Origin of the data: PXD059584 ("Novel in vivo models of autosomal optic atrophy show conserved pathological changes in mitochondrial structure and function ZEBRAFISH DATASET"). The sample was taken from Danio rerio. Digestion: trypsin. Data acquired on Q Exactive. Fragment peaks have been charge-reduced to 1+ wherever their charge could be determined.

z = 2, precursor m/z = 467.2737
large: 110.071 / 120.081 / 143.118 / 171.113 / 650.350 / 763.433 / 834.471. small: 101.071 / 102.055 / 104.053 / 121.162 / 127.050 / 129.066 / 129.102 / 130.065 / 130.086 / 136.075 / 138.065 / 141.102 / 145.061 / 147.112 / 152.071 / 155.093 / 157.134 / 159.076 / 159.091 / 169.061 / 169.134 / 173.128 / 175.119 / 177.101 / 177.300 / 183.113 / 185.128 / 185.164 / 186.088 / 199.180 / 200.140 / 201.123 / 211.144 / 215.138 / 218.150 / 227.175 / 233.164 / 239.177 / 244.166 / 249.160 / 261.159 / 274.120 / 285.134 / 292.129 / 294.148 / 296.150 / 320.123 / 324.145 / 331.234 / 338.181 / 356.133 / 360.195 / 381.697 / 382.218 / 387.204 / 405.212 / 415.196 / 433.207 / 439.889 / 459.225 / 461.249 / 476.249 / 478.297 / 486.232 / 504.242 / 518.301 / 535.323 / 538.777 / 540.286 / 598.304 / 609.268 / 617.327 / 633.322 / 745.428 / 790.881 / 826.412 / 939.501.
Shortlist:
1. VALN(deam)GFLAK	secure, 99%
Modified residues: deamidation on N4 | Elemental formula: C44H72N10O12 | Error: -0.3 ppm | Share of listed intensity explained: 70% | Bond coverage: 8 of 8 | Organism: Danio rerio | Residues whose order the peaks leave open: none
Fragment ions:
143.118: a2
650.350: y6
171.113: b2
763.433: y7
834.471: y8
120.081: immonium F
320.123: internal N(deam)GF
129.102: y1-H2O
535.323: y5
157.134: internal AL-CO
147.112: y1
218.150: y2
130.086: y1-NH3
331.234: y3
433.207: internal LN(deam)GF
201.123: y2-NH3
185.128: internal AL
261.159: internal FL
200.140: y2-H2O
478.297: y4
382.218: y7²⁺
233.164: internal FL-CO
633.322: y6-NH3
518.301: y5-NH3